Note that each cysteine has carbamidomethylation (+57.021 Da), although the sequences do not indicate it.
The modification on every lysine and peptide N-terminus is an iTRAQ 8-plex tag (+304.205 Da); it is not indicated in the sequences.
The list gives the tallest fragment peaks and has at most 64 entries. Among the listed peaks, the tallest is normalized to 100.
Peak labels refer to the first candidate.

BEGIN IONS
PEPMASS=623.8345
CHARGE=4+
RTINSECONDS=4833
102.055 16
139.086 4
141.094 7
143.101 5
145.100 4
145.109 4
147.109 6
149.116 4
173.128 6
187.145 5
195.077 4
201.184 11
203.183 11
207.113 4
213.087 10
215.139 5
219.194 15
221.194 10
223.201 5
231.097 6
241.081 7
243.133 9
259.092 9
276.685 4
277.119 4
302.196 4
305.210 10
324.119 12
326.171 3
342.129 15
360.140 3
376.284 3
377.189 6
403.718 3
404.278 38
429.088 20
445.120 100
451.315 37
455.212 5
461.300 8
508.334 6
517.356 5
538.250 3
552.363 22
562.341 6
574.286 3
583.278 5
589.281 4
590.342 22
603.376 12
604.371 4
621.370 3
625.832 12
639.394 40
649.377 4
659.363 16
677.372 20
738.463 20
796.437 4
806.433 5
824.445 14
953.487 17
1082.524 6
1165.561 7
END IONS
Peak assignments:
mz,ion
451.315,y1 +K
552.363,y2 +T
276.685,y2(2+)
639.394,y3 +S
738.463,y4 +V
404.278,b1 +V
461.300,b2 +G
590.342,b3 +E
677.372,b4 +S
824.445,b5 +F
953.487,b6 +E
1082.524,b7 +E
659.363,b4-H2O
806.433,b5-H2O
1165.561,b8-H2O
376.284,a1
562.341,a3
649.377,a4
796.437,a5
187.145,int TL-CO
213.087,int ET-H2O
215.139,int TL
231.097,int ET
241.081,int EE-H2O
243.133,int LE
259.092,int EE
277.119,int FE
342.129,int EET-H2O
360.140,int EET
102.055,immonium E
305.210,tag ion
Hits:
  VGESFEETLEETVVSTK, probability 0.99
Mods: only the fixed ones | Calculated mass: 2491.3155 Da | Explained intensity: 56% | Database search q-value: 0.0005 | Protein match: Alpha-internexin (Ina, P23565) | Location: 471-487

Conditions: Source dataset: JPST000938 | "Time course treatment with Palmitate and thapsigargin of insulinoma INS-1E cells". In terms of species, the sample is from Rattus rattus. Experimental condition: material: INS-1E insulinoma cells; strain: INS-1E. The proteins were cleaved with trypsin. Data were collected with HCD fragmentation on LTQ Orbitrap Velos.